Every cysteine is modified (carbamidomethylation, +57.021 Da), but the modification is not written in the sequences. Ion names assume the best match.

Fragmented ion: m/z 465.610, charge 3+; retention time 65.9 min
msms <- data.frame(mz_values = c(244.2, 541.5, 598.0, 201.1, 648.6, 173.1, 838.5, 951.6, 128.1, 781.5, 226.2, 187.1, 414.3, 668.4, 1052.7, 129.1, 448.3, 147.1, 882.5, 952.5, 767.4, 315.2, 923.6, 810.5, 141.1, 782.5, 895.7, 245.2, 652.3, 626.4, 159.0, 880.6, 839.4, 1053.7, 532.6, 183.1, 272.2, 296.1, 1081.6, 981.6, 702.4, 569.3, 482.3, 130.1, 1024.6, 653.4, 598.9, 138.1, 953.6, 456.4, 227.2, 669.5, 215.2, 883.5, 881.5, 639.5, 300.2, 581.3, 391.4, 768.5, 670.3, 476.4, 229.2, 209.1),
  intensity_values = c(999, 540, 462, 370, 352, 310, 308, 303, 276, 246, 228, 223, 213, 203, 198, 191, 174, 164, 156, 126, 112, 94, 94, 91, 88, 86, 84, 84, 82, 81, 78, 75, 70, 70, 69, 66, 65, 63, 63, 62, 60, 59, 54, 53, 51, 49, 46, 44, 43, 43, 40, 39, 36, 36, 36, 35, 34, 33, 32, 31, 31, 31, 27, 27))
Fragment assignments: 147.1 -> y1, 244.2 -> y2, 315.2 -> y3, 414.3 -> y4, 626.4 -> y6, 895.7 -> y8, 448.3 -> y8 2+, 1081.6 -> y9, 541.5 -> y9 2+, 598.0 -> y10 2+, 648.6 -> y11 2+, 201.1 -> b2, 981.6 -> b8, 226.2 -> y2-H2O, 183.1 -> b2-H2O, 296.1 -> b3-H2O, 173.1 -> a2, 1052.7 -> a9, 159.0 -> Imm-W
Candidates:
  VTIWLRPDVAPK | 99%
Mods: none
Calculated mass: 1393.8082 Da
Share of listed intensity explained: 54%
Precursor neutral mass: 1393.808 Da

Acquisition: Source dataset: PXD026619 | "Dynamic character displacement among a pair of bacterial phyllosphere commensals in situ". Organisms in this study: Rhizobium sp. Leaf68 and Sphingomonas sp. Leaf257. Proteins were proteolysed with trypsin. MS instrument: Orbitrap Fusion | fragmentation: HCD. Fragment m/z values are accurate only to about 0.5.